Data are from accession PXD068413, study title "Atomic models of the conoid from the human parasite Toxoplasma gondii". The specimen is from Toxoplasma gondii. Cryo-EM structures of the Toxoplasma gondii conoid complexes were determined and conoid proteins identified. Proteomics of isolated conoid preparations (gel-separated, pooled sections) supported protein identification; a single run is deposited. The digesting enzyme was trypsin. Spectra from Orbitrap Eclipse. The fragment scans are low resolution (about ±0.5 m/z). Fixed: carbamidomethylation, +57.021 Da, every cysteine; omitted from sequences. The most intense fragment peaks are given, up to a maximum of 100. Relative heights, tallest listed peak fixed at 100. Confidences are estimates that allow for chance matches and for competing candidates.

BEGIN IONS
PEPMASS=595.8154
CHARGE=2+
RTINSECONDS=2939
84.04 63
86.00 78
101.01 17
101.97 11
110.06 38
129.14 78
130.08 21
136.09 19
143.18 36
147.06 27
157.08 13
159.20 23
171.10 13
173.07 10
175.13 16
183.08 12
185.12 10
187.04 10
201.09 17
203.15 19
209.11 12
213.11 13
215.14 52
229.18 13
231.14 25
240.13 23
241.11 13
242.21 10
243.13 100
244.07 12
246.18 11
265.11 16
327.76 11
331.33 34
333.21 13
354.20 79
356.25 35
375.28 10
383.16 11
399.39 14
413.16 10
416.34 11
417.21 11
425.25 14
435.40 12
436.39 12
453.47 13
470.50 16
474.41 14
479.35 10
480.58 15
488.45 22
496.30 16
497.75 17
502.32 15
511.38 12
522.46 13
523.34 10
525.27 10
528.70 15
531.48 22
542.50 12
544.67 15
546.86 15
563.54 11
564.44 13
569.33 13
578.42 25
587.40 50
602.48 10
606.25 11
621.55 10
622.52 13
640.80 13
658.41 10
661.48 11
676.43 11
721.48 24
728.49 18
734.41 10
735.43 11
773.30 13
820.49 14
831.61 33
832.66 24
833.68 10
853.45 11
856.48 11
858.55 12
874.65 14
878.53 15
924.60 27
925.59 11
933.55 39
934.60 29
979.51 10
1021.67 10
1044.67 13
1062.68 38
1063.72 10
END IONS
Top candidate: KELVDCLWK - confident
Modifications: only the fixed ones | Calculated mass: 1189.6165 Da | Share of listed intensity explained: 27% | Bond coverage: 7 of 8 | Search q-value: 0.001 | Source protein: Uncharacterized protein (TGME49_231410, A0A125YYF7) | Taxon: Toxoplasma gondii | Measured neutral mass: 1189.616 Da | Order not fixed by the main ion series: C6-L7
Peak annotations:
immonium L/I: 86.00
y1-H2O: 129.14
y1: 147.06
immonium W: 159.20
b2-H2O: 240.13
y2: 333.21
b3-NH3: 354.20
b4: 470.50
y4: 606.25
y5: 721.48
b6-NH3: 728.49
y6: 820.49
b7: 858.55
y7: 933.55
y7+i: 934.60
b8: 1044.67
y8: 1062.68
y8+i: 1063.72